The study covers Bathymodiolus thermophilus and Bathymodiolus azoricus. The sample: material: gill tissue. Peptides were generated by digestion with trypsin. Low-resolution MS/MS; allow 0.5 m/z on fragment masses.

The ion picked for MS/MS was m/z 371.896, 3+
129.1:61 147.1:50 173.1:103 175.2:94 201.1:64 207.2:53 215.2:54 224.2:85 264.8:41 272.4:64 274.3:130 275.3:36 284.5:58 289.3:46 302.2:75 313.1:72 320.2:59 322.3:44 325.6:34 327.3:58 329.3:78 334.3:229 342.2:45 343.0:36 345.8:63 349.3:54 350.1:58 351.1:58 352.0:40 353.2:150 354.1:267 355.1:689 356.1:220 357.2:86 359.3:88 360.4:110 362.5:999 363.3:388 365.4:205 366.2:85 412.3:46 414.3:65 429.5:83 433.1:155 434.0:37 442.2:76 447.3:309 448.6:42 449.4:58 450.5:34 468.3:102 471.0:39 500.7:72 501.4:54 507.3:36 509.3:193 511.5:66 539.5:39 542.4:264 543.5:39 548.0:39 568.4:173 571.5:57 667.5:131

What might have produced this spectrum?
{"KALVVGVASNR": "98%"}

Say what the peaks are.
175.2 y1 | 224.2 y4^2 | 289.3 y2 | 334.3 b7^2 | 412.3 b4 | 447.3 y4 | 568.4 b6 | 667.5 b7

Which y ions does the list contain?
y1, y2 and y4.

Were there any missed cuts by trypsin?
It contains 1, located after K1.